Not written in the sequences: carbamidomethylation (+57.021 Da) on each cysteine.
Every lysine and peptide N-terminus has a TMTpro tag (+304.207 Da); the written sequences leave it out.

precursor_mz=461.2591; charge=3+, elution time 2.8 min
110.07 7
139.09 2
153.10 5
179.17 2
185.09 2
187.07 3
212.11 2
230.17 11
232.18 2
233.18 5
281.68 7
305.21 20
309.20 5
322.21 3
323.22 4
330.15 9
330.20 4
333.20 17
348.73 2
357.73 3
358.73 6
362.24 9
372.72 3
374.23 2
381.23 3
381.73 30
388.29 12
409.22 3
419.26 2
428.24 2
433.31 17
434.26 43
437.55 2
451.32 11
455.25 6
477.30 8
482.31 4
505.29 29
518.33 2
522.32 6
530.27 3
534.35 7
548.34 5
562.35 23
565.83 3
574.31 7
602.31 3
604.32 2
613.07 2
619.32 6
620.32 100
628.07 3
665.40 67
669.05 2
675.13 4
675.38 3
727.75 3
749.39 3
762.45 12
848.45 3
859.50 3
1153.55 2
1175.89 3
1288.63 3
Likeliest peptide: EADPMT(-18.01)K - 90%
PTMs: dehydration on T6 | Explained intensity: 64% | Backbone bonds with an ion: 6 of 6 | Taxon: Homo sapiens | Residues whose order the peaks leave open: none
Assigned peaks: 620.32 [b3], 665.40 [y3], 434.26 [b1], 381.73 [y4++], 505.29 [b2], 305.21 [whole tag], 333.20 [y3++], 433.31 [y1-H2O], 762.45 [y4], 451.32 [y1], 477.30 [a2], 534.35 [y2], 455.25 [p-H2O+++], 372.72 [y4-H2O++], 602.31 [b3-H2O], 187.07 [int. AD]

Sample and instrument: The sample material stems from Homo sapiens. The sample: run type: fraction series; material: spinal cord tissue; extract: high-pH reversed-phase peptide fraction; fraction: 60. The proteins had been digested by trypsin. For these measurements the instrument was Orbitrap Astral and fragmentation was done by HCD.